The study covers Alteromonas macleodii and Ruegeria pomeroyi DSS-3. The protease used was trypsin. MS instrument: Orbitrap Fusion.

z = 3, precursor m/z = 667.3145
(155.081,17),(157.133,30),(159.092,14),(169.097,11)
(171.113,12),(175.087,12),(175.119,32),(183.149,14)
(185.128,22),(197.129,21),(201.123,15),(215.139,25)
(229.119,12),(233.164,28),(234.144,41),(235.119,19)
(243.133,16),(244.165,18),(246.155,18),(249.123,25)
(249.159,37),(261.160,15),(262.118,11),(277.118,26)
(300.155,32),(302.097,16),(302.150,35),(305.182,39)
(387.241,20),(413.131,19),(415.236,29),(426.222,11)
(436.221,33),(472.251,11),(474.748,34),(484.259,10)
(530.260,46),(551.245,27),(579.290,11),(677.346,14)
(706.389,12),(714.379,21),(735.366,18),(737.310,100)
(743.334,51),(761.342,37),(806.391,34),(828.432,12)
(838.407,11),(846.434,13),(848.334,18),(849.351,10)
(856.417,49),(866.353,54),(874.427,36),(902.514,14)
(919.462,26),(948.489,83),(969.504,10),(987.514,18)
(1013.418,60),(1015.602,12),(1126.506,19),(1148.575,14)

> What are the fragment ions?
{"234.14": "y2+", "305.18": "y3+", "436.22": "y4+", "551.25": "y5+", "737.31": "y7+", "866.35": "y8+", "1013.42": "y9+", "1126.51": "y10+", "155.08": "b2+", "302.15": "b3+", "415.24": "b4+", "530.26": "b5+", "761.34": "b8+", "874.43": "b9+", "987.51": "b10+", "848.33": "y8-H2O+", "743.33": "b8-H2O+", "856.42": "b9-H2O+", "969.50": "b10-H2O+", "387.24": "a4+", "846.43": "a9+", "201.12": "int SI", "229.12": "int ID", "233.16": "int FI-CO", "249.12": "int FE-CO", "261.16": "int FI", "277.12": "int FE", "302.10": "int GED"}

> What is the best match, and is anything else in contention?
* PGFIDSGSILFEGEDMASK (confidence 99%)